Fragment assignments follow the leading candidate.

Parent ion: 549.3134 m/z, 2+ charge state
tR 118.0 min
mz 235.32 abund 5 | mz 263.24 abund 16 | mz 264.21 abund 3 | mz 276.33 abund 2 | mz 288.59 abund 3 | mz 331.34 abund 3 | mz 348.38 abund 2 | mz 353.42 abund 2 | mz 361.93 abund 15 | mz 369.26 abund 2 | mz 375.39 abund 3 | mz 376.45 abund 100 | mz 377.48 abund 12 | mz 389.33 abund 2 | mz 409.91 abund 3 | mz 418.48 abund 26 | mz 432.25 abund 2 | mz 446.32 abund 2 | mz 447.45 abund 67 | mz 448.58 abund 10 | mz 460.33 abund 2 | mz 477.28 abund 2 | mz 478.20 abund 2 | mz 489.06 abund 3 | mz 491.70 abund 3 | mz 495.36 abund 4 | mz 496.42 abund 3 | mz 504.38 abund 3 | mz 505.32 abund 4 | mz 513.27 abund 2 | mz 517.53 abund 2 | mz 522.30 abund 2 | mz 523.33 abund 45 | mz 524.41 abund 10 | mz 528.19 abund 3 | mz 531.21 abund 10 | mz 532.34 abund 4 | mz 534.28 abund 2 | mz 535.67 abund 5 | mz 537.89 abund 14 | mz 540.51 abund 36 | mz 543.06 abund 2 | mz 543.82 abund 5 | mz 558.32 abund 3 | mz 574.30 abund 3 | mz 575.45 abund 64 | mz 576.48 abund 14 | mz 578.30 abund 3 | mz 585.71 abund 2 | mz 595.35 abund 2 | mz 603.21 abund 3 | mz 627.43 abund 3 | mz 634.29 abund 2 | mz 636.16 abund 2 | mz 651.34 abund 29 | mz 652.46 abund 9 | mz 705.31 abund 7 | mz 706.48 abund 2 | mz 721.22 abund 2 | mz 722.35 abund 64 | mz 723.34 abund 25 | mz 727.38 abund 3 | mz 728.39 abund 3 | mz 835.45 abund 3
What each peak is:
a2	235.32
b2	263.24
a3	348.38
y4++	361.93
y1 or b3	376.45
y5++	418.48
y2	447.45
y2 M+1	448.58
b4-H2O	505.32
b4	523.33
b4 M+1	524.41
precursor-H2O++	540.51
y3	575.45
y3 M+1	576.48
b5-NH3	634.29
b5	651.34
b5 M+1	652.46
y4 or b6	722.35
Proposed sequence: DFLFQAK(+229.16)
Match confidence: high, 99%
PTMs: a TMT 6/10/11-plex tag on K7
Precursor error: +0.2 ppm
Share of listed intensity explained: 75%
Observed mass: 1096.612 Da

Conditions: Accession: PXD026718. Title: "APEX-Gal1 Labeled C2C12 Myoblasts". Sampled organism(s): Mus musculus. Sample conditions: strain: C2C12; material: myoblast cells; treatment: APEX-galectin-1 proximity labeling; extract: streptavidin enrichment of biotinylated proteins. Protease for the digest: trypsin. Spectra were recorded on Orbitrap Fusion using CID fragmentation. Fragment m/z values are accurate only to about 0.5.